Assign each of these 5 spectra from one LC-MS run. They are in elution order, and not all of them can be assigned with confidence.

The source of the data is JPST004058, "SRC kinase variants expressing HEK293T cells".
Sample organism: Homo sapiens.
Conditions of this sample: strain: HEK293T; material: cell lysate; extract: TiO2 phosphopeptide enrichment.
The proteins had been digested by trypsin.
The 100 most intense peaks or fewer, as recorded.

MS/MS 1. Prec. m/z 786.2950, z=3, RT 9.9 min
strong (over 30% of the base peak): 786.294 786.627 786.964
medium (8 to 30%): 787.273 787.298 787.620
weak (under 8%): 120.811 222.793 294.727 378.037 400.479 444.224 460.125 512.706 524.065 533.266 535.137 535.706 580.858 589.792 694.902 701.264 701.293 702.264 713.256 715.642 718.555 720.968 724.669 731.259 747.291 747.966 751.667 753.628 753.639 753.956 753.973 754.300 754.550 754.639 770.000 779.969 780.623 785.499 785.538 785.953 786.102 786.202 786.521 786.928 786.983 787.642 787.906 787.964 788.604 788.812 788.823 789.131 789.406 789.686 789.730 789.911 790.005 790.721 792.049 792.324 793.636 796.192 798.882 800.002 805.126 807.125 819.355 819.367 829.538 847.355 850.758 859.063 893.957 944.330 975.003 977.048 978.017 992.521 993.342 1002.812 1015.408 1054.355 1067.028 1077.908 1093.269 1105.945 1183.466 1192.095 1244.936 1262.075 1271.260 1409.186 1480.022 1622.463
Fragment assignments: 533.266 (y5+), 701.264 (y12++), 993.342 (y18++), 713.256 (b6+), 753.639 (p-H3PO4+++), 780.623 (p-NH3+++), 786.294 (p+++), 753.973 (p-H3PO4+++ M+1), 786.627 (p+++ M+1), 786.964 (p+++ M+2), 787.298 (p+++ M+3)
Possible identities:
- RQSS[Phospho]SSAGDS[Phospho]DGEREDSAAER	long shot
- RQS[Phospho]SSSAGDS[Phospho]DGEREDSAAER	long shot
- RQSSSS[Phospho]AGDS[Phospho]DGEREDSAAER	long shot
- RQSSS[Phospho]SAGDS[Phospho]DGEREDSAAER	long shot
The peaks do not settle the modification site.
From protein: N-alpha-acetyltransferase 38, NatC auxiliary subunit (NAA38, Q9BRA0); Location: 20-40

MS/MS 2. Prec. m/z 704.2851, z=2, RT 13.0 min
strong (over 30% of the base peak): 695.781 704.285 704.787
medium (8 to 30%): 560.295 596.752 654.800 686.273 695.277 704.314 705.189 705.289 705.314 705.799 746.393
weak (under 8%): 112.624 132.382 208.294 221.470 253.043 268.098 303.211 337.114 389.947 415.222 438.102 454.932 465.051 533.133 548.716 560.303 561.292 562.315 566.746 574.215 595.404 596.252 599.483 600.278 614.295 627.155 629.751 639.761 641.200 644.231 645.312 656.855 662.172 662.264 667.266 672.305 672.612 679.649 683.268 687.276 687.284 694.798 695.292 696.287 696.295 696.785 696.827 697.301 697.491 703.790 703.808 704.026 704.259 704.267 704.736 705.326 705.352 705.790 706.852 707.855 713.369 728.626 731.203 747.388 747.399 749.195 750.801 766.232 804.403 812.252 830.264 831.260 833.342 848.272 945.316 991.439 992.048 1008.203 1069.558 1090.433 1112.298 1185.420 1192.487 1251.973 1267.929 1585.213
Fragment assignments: 303.211 (y2+), 560.295 (y4+), 746.393 (y6+), 596.252 (y9++), 639.761 (y10++), 662.172 (b5+), 749.195 (b6+), 848.272 (b7+), 945.316 (b8+), 731.203 (b6-H2O+), 830.264 (b7-H2O+), 695.277 (p-H2O++), 695.781 (p-NH3++), 704.285 (p++), 696.287 (p-NH3++ M+1), 696.785 (p-NH3++ M+2), 704.787 (p++ M+1), 705.289 (p++ M+2), 747.399 (y6+ M+1)
Possible identities:
- ESSDY[Phospho]SVPC[Carbamidomethyl]KR	very likely
Matched intensity: 51%; From protein: Serine-protein kinase ATM (ATM, Q13315); Location: 376-386

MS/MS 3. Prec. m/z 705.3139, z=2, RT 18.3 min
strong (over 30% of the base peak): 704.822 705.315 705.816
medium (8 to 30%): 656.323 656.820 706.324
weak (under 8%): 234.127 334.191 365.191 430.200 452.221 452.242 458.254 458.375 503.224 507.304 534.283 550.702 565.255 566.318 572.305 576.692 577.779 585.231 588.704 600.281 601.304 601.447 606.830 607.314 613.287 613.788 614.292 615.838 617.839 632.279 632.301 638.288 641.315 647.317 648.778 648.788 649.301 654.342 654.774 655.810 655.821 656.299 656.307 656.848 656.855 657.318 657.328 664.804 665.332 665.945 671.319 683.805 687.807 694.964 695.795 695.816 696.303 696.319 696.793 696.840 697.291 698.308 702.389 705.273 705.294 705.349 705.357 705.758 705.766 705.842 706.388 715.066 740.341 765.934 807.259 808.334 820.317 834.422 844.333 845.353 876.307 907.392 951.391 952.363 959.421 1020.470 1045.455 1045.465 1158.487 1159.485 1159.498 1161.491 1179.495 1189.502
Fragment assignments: 503.224 (y3+), 671.319 (y5+), 952.363 (y7+), 458.254 (b4+), 572.305 (b5+), 907.392 (b8+), 1020.470 (b9+), 740.341 (y6-H3PO4+), 820.317 (y6-H2O+), 641.315 (b6-H3PO4+), 656.323 (p-H3PO4++), 656.820 (p-H3PO4++ M+1), 657.318 (p-H3PO4++ M+2)
Possible identities:
- KETVNS[Phospho]PAIY[Phospho]K	near certain
Matched intensity: 10%; From protein: Probable U3 small nucleolar RNA-associated protein 11 (UTP11, Q9Y3A2); Location: 236-246

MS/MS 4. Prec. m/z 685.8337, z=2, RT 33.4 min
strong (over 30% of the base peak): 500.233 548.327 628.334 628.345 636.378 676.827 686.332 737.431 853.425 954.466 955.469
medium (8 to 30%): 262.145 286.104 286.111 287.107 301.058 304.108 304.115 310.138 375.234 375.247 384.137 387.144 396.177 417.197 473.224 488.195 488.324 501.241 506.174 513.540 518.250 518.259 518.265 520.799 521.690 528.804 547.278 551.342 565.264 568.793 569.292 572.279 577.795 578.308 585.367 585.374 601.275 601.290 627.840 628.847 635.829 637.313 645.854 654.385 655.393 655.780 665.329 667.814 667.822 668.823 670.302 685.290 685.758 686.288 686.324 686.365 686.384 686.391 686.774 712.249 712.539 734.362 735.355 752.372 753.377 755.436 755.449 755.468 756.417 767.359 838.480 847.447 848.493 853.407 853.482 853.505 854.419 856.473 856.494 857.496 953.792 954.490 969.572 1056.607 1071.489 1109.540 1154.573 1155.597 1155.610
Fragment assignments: 375.234 (y3+), 488.324 (y4+), 585.374 (y5+), 752.372 (y6+), 853.425 (y7+), 954.466 (y8+), 1154.573 (y10+), 577.795 (y10++), 304.115 (b3+), 417.197 (b4+), 518.250 (b5+), 654.385 (y6-H3PO4+), 734.362 (y6-H2O+), 735.355 (y6-NH3+), 755.436 (y7-H3PO4+), 856.494 (y8-H3PO4+), 969.572 (y9-H3PO4+), 1056.607 (y10-H3PO4+), 528.804 (y10-H3PO4++), 568.793 (y10-H2O++), 569.292 (y10-NH3++), 286.104 (b3-H2O+), 500.233 (b5-H2O+), 601.290 (b6-H2O+), 676.827 (p-H2O++), 501.241 (b5-H2O+ M+1), 753.377 (y6+ M+1), 857.496 (y8-H3PO4+ M+1), 955.469 (y8+ M+1)
Possible identities:
- TDSLTTS[Phospho]PILSR	near certain
Matched intensity: 37%; From protein: Protein inturned (INTU, Q9ULD6); Location: 668-679

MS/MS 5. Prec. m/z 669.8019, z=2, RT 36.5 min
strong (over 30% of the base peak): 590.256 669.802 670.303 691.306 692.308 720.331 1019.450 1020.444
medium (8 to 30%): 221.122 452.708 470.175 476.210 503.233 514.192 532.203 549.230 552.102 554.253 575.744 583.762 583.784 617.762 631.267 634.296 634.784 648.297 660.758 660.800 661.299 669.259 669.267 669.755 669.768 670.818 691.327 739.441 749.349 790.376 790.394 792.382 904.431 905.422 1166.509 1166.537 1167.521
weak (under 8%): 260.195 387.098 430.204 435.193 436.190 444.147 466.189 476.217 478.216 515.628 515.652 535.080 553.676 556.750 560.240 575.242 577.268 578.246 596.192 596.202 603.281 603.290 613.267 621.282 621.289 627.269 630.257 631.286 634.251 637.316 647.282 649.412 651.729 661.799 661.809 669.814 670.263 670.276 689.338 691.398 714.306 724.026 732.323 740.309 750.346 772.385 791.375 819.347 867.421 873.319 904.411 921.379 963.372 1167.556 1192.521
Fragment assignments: 260.195 (y2+), 503.233 (y3+), 590.256 (y4+), 691.306 (y5+), 790.376 (y6+), 904.411 (y7+), 452.708 (y7++), 1019.450 (y8+), 1166.509 (y9+), 583.762 (y9++), 634.296 (y10++), 435.193 (b4+), 549.230 (b5+), 648.297 (b6+), 749.349 (b7+), 575.242 (y9-NH3++), 532.203 (b5-NH3+), 631.267 (b6-NH3+), 732.323 (b7-NH3+), 819.347 (b8-NH3+), 660.800 (p-H2O++), 661.299 (p-NH3++), 669.802 (p++), 476.217 (int FDNV), 575.744 (y9-NH3++ M+1), 661.799 (p-NH3++ M+1), 692.308 (y5+ M+1), 750.346 (b7+ M+1), 791.375 (y6+ M+1), 1167.521 (y9+ M+1)
Possible identities:
- ATFDNVTSY[Phospho]LK	near certain
Matched intensity: 46%; From protein: tRNA (guanine-N(7)-)-methyltransferase non-catalytic subunit WDR4 (WDR4, P57081); Location: 363-373